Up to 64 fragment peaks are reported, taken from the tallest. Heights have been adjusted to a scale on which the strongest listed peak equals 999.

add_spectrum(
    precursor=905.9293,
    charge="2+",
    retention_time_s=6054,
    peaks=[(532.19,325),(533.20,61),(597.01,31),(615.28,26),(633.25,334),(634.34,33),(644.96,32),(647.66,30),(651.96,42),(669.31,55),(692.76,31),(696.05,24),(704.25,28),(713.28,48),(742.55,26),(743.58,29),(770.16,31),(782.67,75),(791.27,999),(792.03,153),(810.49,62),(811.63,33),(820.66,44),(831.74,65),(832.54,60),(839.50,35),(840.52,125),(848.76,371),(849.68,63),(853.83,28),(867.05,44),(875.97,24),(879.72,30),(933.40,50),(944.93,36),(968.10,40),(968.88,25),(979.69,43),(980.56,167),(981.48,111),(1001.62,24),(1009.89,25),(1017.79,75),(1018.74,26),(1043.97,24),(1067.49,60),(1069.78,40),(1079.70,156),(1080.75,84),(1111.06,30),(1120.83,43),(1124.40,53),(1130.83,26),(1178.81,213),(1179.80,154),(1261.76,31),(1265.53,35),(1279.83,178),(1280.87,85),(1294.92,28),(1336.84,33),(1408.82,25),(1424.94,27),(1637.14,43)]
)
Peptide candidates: {"MLEHDIAGLVVTPADDD": "near certain"}
Cleavages seen: 6 of 16
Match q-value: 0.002
From protein: CBS domain-containing protein (FQA18_03875, A0A558GDP7)
Measured neutral mass: 1809.844 Da
Order taken from the database: L2-A7, G8-L9, P13-D17
Marked peaks:
ion	m/z
y6	633.25
y5	532.19
b11	1178.81
b12	1279.83
b9	980.56
b10	1079.70
b11 13C	1179.80
y16(2+)	840.52
b9 13C	981.48
b12 13C	1280.87
b10 13C	1080.75
b7	810.49
y5 13C	533.20
y6 13C	634.34
b7 13C	811.63
b12-H2O	1261.76
y6-H2O	615.28
y10	1001.62

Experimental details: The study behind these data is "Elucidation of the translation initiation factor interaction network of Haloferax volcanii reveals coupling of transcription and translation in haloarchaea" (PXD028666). The sample under study is from Haloferax volcanii. Sample details: material: cytoplasmic extract, nickel affinity eluate; extract: His6-tag co-affinity isolation, tryptic digest. Enzyme: trypsin. The measurements used LTQ Orbitrap Velos as the mass spectrometer and CID for fragmentation. MS2 resolution: low (0.5 m/z tolerance).